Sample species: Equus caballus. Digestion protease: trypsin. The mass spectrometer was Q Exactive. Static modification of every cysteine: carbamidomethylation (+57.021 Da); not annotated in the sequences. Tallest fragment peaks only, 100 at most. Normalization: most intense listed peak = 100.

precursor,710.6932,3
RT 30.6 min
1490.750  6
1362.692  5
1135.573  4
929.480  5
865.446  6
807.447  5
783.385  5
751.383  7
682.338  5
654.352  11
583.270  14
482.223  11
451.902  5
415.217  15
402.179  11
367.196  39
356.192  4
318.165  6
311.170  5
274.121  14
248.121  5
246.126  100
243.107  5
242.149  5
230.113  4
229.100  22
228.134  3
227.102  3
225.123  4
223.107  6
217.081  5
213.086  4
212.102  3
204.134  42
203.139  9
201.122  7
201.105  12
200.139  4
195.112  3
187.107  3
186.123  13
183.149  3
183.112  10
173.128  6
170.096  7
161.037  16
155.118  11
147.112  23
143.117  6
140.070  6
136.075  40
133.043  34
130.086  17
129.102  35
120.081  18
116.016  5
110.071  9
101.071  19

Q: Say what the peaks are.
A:
* 147.112 = y1
* 204.134 = y2
* 367.196 = y3
* 482.223 = y4
* 583.270 = y5
* 682.338 = y6
* 783.385 = y7
* 751.383 = y13²⁺
* 274.121 = b2
* 402.179 = b3
* 129.102 = y1-H2O
* 130.086 = y1-NH3
* 186.123 = y2-H2O
* 187.107 = y2-NH3
* 133.043 = a1
* 246.126 = a2
* 173.128 = int TV-CO
* 183.112 = int TV-H2O
* 200.139 = int NL-CO
* 201.122 = int TV
* 212.102 = int QT-H2O
* 217.081 = int TD
* 228.134 = int NL
* 230.113 = int QT
* 242.149 = int LQ
* 243.107 = int QN
* 356.192 = int LQN
* 101.071 = immonium Q
* 136.075 = immonium Y

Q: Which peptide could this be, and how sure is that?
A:
1. CLQNLASRYLQTVTDYGK 0.99

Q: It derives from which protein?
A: Apolipoprotein A-II (APOA2, P83704), residues 6 to 23.

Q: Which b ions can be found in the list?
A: b2 and b3.

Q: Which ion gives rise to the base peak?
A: The ion a2 accounts for m/z 246.126: the first 2 residues (CL), charge 1+, minus CO.